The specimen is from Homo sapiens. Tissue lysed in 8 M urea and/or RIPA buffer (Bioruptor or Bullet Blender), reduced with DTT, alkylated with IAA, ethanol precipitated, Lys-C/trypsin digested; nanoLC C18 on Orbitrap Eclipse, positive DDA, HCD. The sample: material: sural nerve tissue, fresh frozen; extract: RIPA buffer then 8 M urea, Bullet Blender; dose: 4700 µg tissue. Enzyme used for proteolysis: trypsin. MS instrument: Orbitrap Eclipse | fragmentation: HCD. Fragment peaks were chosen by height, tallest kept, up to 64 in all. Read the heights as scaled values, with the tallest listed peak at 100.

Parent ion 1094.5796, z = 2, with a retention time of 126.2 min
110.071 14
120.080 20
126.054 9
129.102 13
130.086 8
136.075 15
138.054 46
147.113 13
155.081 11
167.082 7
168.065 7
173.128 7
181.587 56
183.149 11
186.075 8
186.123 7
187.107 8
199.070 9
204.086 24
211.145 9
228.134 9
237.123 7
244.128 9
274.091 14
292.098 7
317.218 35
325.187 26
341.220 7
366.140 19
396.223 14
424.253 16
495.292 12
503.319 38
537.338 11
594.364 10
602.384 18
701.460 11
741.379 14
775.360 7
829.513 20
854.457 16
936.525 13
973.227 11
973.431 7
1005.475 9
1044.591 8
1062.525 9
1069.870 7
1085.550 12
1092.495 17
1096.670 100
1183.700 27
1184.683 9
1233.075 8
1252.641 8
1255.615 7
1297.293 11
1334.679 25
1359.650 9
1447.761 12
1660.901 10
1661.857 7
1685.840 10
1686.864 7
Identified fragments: 129.10 is y1-H2O; 130.09 is y1-NH3; 147.11 is y1; 155.08 is PG internal; 183.15 is PL-CO internal; 187.11 is VS internal; 199.07 is b2-H2O; 211.15 is PL internal; 228.13 is LN internal; 244.13 is SVG internal; 317.22 is y3; 325.19 is PLN internal; 341.22 is IQV internal; 396.22 is PGIQ internal; 424.25 is PLNV internal; 495.29 is PGIQV internal; 503.32 is y5; 537.34 is PLNVL internal; 594.36 is PGIQVV internal; 602.38 is y6; 701.46 is y7; 741.38 is b7; 829.51 is y8; 854.46 is b8; 1005.48 is b9; 1092.50 is b10; 1096.67 is y11; 1183.70 is y12; 1334.68 is y13; 1359.65 is b13; 1447.76 is y14; 1660.90 is y16; 1685.84 is b16
Putative peptide: DTTPLNVLC[+47.9847]SPGIQVVSVGIK, probability 0.90
Intensity explained: 59% | Protein's organism: Homo sapiens | Observed mass: 2187.145 Da | Residues whose order the peaks leave open: D1-L5, N6-V7, P11-I13, S17-V18, G19-I20